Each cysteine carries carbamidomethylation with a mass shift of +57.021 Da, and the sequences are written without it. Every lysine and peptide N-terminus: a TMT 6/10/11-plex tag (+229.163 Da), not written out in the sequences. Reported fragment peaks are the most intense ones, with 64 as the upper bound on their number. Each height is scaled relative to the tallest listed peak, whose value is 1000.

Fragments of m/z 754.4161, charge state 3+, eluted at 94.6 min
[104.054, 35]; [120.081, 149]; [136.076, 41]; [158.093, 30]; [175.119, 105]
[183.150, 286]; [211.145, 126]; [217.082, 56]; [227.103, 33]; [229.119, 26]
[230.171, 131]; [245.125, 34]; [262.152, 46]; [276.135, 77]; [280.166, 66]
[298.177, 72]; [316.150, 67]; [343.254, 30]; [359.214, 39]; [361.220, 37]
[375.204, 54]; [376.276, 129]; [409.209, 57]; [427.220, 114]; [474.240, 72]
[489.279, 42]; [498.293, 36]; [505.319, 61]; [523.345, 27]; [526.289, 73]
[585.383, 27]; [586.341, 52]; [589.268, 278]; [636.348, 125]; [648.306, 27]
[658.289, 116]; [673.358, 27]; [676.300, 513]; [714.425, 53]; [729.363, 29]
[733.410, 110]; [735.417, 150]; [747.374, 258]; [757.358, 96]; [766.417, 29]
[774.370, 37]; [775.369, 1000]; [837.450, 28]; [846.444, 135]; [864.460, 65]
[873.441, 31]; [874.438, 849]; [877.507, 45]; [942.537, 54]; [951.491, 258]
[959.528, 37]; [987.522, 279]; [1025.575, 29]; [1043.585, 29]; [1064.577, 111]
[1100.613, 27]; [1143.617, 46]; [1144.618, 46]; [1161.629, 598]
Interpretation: EDDSVVLIPLSEVFQVSR
Certainty: 99%
Modified residues: only the fixed ones; Calculated mass: 2260.2154 Da; Mass error: +4.9 ppm; Matched intensity: 87%; Bonds covered: 17 of 17; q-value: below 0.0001; Residues the ladder does not order: none
Assignments: 120.081: immonium F, 158.093: y1-NH3, 175.119: y1, 183.150: int. IP-CO, 211.145: int. IP, 217.082: int. SE, 229.119: int. EV, 230.171: intact tag, 245.125: y2-NH3, 262.152: y2, 276.135: int. FQ, 280.166: int. PLS-H2O, 298.177: int. PLS, 316.150: int. SEV, 359.214: b1, 361.220: y3, 375.204: int. VFQ, 427.220: int. PLSE, 474.240: b2, 489.279: y4, 526.289: int. PLSEV, 589.268: b3, 636.348: y5, 648.306: a4, 658.289: b4-H2O, 673.358: int. PLSEVF, 676.300: b4, 735.417: y6, 747.374: a5, 757.358: b5-H2O, 775.369: b5, 846.444: y7-H2O, 864.460: y7, 874.438: b6, 951.491: y8, 959.528: a7, 987.522: b7, 1064.577: y9, 1100.613: b8, 1143.617: y10-H2O, 1144.618: y10-H2O isotope, 1161.629: y10
Likely co-fragmented peptide: ILEEIDTMVLPEQFK, charge 3, m/z 755.10; its peaks: 376.276: y1, 523.345: y2, 585.383: b3, 714.425: b4, 942.537: b6, 1043.585: b7

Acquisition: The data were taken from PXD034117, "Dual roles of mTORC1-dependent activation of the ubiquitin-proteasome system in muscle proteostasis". The specimen is from Mus musculus. Recorded for this sample: material: skeletal muscle. The proteins underwent trypsin digestion. Data were collected on Q Exactive HF.